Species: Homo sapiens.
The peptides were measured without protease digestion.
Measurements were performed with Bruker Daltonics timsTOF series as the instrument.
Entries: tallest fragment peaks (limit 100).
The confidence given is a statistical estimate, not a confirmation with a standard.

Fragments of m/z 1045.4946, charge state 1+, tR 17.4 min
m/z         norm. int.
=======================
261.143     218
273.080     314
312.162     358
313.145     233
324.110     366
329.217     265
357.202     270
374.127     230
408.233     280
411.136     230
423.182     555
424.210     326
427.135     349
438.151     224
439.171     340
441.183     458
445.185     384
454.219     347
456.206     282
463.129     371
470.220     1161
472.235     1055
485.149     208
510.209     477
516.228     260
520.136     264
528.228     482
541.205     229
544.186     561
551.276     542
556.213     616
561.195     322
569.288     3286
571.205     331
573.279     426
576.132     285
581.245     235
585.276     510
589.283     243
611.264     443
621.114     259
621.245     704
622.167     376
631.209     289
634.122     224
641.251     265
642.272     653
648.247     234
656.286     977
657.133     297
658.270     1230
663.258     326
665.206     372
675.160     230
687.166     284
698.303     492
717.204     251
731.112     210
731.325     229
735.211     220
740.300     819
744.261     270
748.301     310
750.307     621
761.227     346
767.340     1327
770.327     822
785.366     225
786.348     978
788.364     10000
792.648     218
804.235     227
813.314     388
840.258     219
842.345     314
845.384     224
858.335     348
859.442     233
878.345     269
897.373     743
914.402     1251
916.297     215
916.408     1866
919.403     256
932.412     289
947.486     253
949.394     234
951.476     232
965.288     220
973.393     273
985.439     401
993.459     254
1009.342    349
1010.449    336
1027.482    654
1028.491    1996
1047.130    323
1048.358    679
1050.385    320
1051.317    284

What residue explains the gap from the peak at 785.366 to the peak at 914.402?
For a gap of 129.036, the match is glutamate (E), with residue mass 129.043.

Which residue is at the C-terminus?
That is leucine or isoleucine (L/I).

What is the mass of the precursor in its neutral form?
A neutral mass of 1044.487 Da follows from (m/z − 1.00728) × 1.

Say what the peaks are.
  261.143 y2 +EL
  788.364 y7
  470.220 b4
  569.288 b5 +V
  785.366 b7 +SE
  914.402 b8 +E
  551.276 b5-H2O
  897.373 b8-NH3
  1027.482 p-H2O
  445.185 internal-VSEE
  528.228 internal-PDVSE

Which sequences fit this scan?
KEPDVSEEL, 99%

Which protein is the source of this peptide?
Protein mono-ADP-ribosyltransferase PARP14 (PARP14, Q460N5), residues 116 to 124.

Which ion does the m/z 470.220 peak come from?
Peak at m/z 470.220, assigned b4: the first 4 residues (KEPD), charge 1+.

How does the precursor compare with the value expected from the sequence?
The computed m/z is 1045.5048; the error is therefore -9.8 ppm.